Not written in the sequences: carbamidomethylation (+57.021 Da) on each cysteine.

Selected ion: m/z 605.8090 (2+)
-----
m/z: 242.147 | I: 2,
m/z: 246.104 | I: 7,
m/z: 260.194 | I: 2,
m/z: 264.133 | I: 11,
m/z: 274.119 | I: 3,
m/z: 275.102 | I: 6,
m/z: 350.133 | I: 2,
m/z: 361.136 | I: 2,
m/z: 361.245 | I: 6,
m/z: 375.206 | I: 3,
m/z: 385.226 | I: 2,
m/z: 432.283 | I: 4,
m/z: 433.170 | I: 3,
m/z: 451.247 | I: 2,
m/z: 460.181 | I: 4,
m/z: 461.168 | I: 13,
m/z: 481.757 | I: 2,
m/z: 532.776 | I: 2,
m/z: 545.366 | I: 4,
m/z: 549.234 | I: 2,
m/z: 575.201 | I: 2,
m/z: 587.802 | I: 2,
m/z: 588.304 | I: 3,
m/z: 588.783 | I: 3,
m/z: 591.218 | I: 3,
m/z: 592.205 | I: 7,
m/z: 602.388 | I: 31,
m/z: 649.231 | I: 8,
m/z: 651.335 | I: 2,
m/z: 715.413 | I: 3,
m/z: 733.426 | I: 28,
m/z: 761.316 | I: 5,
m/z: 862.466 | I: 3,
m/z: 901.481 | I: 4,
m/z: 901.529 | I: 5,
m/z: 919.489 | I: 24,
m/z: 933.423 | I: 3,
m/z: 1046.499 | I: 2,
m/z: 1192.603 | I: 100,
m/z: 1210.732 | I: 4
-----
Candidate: QYGEMGLATLK
Posterior probability: 99%
Chemical formula: C53H87N13O17S
Backbone bonds with an ion: 8 of 10
From protein: Myo-inositol catabolism protein IolE (iolE, A0A0H3C7Q5)
Location: 278-288
Measured neutral mass: 1209.603 Da
Residues whose order the peaks leave open: Q1-Y2, L10-K11
Annotation:
y6: 602.39
y7: 733.43
y9: 919.49
b4-NH3: 461.17
a2: 264.13
b6-NH3: 649.23
b5-NH3: 592.21
y3: 361.25
b2-NH3: 275.10
y4: 432.28
b4-H2O: 460.18
y9-H2O: 901.48
y5: 545.37
b5-H2O: 591.22
y8: 862.47
y7-H2O: 715.41
b2-H2O: 274.12
b9-H2O: 933.42
b10-H2O: 1046.50
internal YGE: 350.13
internal GLA: 242.15
y9-H2O^2+: 451.25
y2: 260.19
y10-H2O^2+: 532.78

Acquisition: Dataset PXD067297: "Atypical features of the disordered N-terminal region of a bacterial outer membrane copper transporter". organism=Caulobacter vibrioides NA1000. Cleaved with trypsin. These spectra were measured on timsTOF Pro.